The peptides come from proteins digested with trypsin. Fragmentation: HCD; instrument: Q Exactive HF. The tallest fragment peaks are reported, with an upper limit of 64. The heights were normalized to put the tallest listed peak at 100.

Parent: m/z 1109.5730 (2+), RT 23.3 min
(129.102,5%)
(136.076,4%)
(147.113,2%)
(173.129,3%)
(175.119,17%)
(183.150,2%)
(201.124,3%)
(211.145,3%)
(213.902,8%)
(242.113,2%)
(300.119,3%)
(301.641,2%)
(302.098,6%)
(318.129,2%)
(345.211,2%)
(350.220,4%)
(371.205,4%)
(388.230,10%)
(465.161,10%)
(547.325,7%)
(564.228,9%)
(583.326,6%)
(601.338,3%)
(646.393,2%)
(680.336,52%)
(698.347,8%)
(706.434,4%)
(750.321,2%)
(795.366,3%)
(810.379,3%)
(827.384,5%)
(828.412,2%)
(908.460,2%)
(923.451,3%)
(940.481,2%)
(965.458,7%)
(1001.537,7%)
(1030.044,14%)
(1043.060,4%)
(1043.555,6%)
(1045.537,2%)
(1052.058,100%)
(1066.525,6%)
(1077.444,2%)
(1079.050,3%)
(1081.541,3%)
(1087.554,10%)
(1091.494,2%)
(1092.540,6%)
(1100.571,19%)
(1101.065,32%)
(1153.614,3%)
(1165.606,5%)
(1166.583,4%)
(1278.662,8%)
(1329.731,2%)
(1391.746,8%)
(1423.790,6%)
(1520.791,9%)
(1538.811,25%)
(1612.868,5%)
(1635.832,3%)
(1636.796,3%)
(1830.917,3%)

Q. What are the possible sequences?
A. DTPLRDEIIVTGLDYENVR, very strong, 99%

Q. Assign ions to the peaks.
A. y18++ 1052.058; y5 680.336; precursor-NH3++ 1101.065; b14 1538.811; precursor-H2O++ 1100.571; y1 175.119; y3 388.230; y13 1520.791; y11 1278.662; y12 1391.746; b6 698.347; y17++ 1001.537; y8 965.458; b13 1423.790; y9 1066.525; y18-NH3++ 1043.555; b5 583.326; y10 1165.606; b7 827.384; y18-H2O++ 1043.060; Imm-Y 136.076; y3-NH3 371.205; y14 1635.832; int(PL) 211.145; int(VT-CO) 173.129; b16 1830.917; y6 795.366; b8-NH3 923.451; int(VT) 201.124; int(PL-CO) 183.150; b8 940.481; y7 908.460

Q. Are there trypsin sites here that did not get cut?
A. 1 in total, after R5.

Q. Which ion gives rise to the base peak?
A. m/z 1052.058: y18++, the last 18 residues (TPLRDEIIVTGLDYENVR), charge 2+.

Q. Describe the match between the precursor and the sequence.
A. The computed m/z is 1109.5711; the error is therefore +1.7 ppm.